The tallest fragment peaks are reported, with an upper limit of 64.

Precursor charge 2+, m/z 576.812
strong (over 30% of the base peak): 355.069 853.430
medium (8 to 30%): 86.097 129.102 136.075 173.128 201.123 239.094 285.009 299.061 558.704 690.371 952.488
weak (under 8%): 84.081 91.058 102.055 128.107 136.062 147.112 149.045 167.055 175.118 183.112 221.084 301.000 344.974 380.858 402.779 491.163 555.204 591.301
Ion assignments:
y1 +K	147.112
y5	591.301
y6 +V	690.371
y7 +Y	853.430
y8 +V	952.488
b2 +VT	201.123
y1-H2O	129.102
b2-H2O	183.112
a2	173.128
immonium K-NH3	84.081
immonium L/I	86.097
immonium E	102.055
immonium Y	136.075
First choice: VTVYVDSELK, probability 0.99
Calculated mass: 1151.6074 Da
Share of listed intensity explained: 40%
Backbone bonds with an ion: 5 of 9
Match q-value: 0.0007
Protein match: NAD(+) kinase (UTR1, P21373)
Protein positions: 159-168
Measured neutral mass: 1151.609 Da
Order taken from the database: V1-T2, D6-L9

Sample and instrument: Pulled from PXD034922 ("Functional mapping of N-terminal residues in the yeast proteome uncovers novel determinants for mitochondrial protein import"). The sample comes from Saccharomyces cerevisiae. Cleavage enzyme: trypsin. Instrument: Q Exactive; fragmentation: HCD.